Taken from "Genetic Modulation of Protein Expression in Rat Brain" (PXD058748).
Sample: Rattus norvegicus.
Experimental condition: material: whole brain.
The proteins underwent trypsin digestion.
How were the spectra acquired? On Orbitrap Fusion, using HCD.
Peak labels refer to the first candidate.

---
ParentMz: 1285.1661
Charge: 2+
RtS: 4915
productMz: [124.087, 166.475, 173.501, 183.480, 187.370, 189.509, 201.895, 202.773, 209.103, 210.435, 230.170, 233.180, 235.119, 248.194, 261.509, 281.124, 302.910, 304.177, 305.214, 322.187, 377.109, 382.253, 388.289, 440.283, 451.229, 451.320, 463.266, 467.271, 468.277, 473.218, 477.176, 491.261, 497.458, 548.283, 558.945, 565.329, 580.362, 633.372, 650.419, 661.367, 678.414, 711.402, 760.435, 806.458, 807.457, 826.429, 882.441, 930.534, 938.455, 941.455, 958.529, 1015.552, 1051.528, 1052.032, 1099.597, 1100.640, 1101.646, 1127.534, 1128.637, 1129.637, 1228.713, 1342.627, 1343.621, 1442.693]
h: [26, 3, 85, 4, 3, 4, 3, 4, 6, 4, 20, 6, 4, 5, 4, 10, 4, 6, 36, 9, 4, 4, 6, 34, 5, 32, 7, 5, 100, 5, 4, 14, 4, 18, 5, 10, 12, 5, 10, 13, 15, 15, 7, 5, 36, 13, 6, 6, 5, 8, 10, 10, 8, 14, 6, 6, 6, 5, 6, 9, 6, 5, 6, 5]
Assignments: y1 +K[+304.2071] at 451.320 | y2 +E at 580.362 | y3 +M at 711.402 | y4 +D at 826.429 | y5 +D at 941.455 | y6 +W at 1127.534 | y8 +TN at 1342.627 | y15^2+ at 1051.528 | b1 +[+304.2071]-Y at 468.277 | b2 +P at 565.329 | b3 +I at 678.414 | b4 +E at 807.457 | a1 at 440.283 | a3 at 650.419 | tag ion at 305.214 | y15^2+ isotope at 1052.032 | y8 isotope at 1343.621
Suggested sequence: [+304.2071]-YPIEHGIITNWDDMEK[+304.2071] [99%]
Calculated mass: 2568.3180 Da
Matched intensity: 47%
Bonds covered: 11 of 15
Order not fixed by the main ion series: H5-I8, T9-N10